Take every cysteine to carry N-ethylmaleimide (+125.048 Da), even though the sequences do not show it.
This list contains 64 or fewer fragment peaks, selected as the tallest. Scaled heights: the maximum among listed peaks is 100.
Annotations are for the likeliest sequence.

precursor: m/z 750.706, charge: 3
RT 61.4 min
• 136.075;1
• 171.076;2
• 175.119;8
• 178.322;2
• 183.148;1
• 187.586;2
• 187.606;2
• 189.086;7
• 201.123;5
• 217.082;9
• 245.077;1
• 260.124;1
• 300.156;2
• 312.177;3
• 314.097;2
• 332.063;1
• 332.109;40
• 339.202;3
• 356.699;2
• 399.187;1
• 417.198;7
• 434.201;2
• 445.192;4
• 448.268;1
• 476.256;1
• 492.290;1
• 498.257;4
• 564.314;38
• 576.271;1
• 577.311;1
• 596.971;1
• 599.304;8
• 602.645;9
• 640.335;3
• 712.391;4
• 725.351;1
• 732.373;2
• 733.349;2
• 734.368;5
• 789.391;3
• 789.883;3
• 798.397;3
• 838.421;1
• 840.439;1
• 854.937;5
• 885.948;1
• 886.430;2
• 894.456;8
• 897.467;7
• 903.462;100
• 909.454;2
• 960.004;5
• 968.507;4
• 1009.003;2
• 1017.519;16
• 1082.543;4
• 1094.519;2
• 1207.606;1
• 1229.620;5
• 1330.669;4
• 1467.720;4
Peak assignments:
903.462	y15(2+)
332.109	b3
1017.519	y17(2+)
217.082	b2
599.304	y4
894.456	y15-H2O(2+)
175.119	y1
417.198	a4
189.086	a2
897.467	y7
960.004	y16(2+)
734.368	y12(2+)
854.937	y14(2+)
1229.620	y10
712.391	y5
1467.720	y12
445.192	b4
968.507	y8
498.257	y3
1330.669	y11
1082.543	y9
789.883	y13-NH3(2+)
798.397	y13(2+)
640.335	y16(3+)
789.391	y13-H2O(2+)
312.177	y2
339.202	internal PLQ
434.201	internal TFNA
356.699	y5(2+)
300.156	y4(2+)
314.097	b3-H2O
1009.003	y17-NH3(2+)
840.439	y6
577.311	internal PLQHT
245.077	internal ED
576.271	b10-NH3(2+)
Best match: SEDIPLQHTFNAGQITWHR
ID confidence: 99%
Molecular formula: C100H148N30O30; Explained intensity: 78%; Bond coverage: 17 of 18; Observed mass: 2249.096 Da

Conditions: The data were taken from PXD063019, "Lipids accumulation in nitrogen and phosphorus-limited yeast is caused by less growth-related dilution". Species listed for the study: Yarrowia lipolytica and Rhodotorula toruloides. The digesting enzyme was trypsin. The experiment used HCD for fragmentation.